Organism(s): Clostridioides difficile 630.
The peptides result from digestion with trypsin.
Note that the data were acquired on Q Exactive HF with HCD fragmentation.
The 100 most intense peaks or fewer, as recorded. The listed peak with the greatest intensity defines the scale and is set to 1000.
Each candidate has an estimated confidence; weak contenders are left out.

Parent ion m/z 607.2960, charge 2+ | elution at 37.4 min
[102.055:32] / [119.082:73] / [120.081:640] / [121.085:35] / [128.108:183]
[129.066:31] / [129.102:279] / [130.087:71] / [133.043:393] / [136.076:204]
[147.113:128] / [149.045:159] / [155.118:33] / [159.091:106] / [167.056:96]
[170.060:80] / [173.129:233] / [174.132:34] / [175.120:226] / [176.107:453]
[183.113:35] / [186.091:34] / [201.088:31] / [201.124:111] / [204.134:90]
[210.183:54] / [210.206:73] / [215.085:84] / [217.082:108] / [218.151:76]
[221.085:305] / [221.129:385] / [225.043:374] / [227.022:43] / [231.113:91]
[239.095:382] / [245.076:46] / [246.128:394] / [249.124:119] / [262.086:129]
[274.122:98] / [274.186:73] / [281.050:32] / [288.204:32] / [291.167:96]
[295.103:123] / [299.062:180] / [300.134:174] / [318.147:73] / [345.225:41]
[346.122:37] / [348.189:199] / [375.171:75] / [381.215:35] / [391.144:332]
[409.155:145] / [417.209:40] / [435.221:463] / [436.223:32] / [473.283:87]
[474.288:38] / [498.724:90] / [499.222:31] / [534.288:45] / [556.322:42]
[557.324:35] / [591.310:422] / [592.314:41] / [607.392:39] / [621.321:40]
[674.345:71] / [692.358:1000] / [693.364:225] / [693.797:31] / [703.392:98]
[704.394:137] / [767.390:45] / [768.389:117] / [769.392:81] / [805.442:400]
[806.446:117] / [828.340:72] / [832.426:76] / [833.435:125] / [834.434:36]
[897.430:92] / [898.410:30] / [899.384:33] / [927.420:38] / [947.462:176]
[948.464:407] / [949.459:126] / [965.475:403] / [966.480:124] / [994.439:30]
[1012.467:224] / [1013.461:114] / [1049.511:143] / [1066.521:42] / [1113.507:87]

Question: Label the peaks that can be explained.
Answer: 120.08: immonium F; 121.09: immonium F+i; 129.10: y1-H2O; 130.09: y1-NH3; 133.04: immonium C(cam); 147.11: y1; 204.13: y2; 221.13: a2; 231.11: b2-H2O; 246.13: int. C[+57.0215]I-CO; 249.12: b2; 262.09: int. TC[+57.0215]; 274.12: int. C[+57.0215]I; 291.17: y3; 348.19: y4; 375.17: int. TC[+57.0215]I; 391.14: b3-H2O; 409.16: b3; 417.21: y5-H2O; 435.22: y5; 436.22: y5+i; 534.29: y6; 591.31: y7; 592.31: y7+i; 674.35: y8-H2O; 692.36: y8; 693.36: y8+i; 805.44: y9; 806.45: y9+i; 947.46: y10-H2O; 965.48: y10; 966.48: y10+i; 1066.52: y11

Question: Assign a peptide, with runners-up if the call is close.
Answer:
* FTC[+57.0215]ITGVSGSGK (99%)

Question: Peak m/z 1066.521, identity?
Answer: m/z 1066.521 = y11; the last 11 residues (TCITGVSGSGK), charge 1+.